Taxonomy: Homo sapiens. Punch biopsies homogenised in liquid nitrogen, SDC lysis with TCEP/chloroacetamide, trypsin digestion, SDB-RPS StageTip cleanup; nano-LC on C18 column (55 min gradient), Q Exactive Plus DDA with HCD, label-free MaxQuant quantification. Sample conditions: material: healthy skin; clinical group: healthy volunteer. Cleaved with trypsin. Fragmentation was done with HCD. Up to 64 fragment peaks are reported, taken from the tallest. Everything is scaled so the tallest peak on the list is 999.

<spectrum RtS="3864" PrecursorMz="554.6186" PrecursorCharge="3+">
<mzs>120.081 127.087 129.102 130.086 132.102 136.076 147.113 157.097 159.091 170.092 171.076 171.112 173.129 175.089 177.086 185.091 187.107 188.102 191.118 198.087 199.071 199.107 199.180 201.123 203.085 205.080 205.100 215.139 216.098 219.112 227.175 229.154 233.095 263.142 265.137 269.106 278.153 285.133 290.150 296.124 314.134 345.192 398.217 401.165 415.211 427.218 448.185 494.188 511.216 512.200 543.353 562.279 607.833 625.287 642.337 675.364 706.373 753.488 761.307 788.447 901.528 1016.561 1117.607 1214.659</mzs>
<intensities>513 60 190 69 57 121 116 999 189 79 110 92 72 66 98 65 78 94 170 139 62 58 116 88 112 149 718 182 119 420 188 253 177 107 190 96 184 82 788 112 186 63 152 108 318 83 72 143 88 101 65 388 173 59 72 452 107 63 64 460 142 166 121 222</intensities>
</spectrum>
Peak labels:
| m/z | ion |
|---|---|
| 147.11 | y1 |
| 278.15 | y2 |
| 415.21 | y3 |
| 562.28 | y4 |
| 675.36 | y5 |
| 788.45 | y6 |
| 901.53 | y7 |
| 1016.56 | y8 |
| 1117.61 | y9 |
| 1214.66 | y10 |
| 607.83 | y10^2 |
| 233.10 | b2 |
| 448.19 | b4 |
| 761.31 | b7 |
| 129.10 | y1-H2O |
| 130.09 | y1-NH3 |
| 642.34 | y11-H2O^2 |
| 706.37 | y12-H2O^2 |
| 205.10 | a2 |
| 296.12 | int. PTD-H2O |
| 314.13 | int. PTD |
| 398.22 | int. LFH |
| 401.17 | int. SPTD |
| 427.22 | int. PTDI |
| 120.08 | imm. F |
Ranking: {"TMQSPTDILLFHMK": 0.99}
Chemical formula: C74H120N18O21S2; Error: +1.4 ppm; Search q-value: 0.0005; From protein: Collagen alpha-2(VI) chain (COL6A2, P12110); Protein positions: 58-71; Species: Homo sapiens; Observed mass: 1660.834 Da; Order taken from the database: T1-M2, Q3-S4